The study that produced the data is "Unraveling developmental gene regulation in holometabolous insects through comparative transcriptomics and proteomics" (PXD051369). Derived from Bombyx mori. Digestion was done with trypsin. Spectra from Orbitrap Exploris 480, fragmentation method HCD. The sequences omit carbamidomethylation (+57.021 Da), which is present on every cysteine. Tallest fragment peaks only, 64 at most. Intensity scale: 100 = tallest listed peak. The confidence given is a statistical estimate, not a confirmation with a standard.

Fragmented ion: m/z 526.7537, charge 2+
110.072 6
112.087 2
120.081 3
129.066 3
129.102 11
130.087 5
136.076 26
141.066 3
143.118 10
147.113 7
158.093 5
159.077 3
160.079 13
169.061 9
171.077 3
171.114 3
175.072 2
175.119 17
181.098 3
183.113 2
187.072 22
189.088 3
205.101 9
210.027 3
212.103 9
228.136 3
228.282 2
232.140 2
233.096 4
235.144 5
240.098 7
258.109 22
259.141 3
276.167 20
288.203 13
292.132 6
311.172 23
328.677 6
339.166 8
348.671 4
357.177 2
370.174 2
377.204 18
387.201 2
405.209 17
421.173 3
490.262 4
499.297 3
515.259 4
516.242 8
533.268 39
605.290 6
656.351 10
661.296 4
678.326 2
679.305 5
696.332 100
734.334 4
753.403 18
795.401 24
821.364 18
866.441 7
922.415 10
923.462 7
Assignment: EGAVYQETR (confidence 0.99)
Chemical formula: C44H69N13O17
Matched intensity: 63%
Bond coverage: 8 of 8
Taxon: Bombyx mori
Neutral mass: 1051.493 Da
Assignments:
110.072 6 ?
112.087 2 imm R-NH3
120.081 3 ?
129.066 3 int(GA)
129.102 11 ?
130.087 5 ?
136.076 26 imm Y
141.066 3 ?
143.118 10 int(AV-CO)
147.113 7 ?
158.093 5 y_1-NH3
159.077 3 a_2
160.079 13 ?
169.061 9 b_2-H2O
171.077 3 ?
171.114 3 int(AV)
175.072 2 ?
175.119 17 y_1
181.098 3 ?
183.113 2 ?
187.072 22 b_2
189.088 3 ?
205.101 9 ?
210.027 3 ?
212.103 9 ?
228.136 3 int(GAV)
228.282 2 ?
232.140 2 ?
233.096 4 ?
235.144 5 ?
240.098 7 b_3-H2O
258.109 22 b_3
259.141 3 y_2-NH3
276.167 20 y_2
288.203 13 ?
292.132 6 int(YQ)
311.172 23 ?
328.677 6 ?
339.166 8 b_4-H2O
348.671 4 y_5^2
357.177 2 b_4
370.174 2 ?
377.204 18 ?
387.201 2 y_3-H2O
405.209 17 y_3
421.173 3 int(YQE)
490.262 4 ?
499.297 3 ?
515.259 4 y_4-H2O
516.242 8 y_4-NH3
533.268 39 y_4
605.290 6 ?
656.351 10 ?
661.296 4 ?
678.326 2 y_5-H2O
679.305 5 y_5-NH3
696.332 100 y_5
734.334 4 ?
753.403 18 ?
795.401 24 y_6
821.364 18 ?
866.441 7 y_7
922.415 10 ?
923.462 7 y_8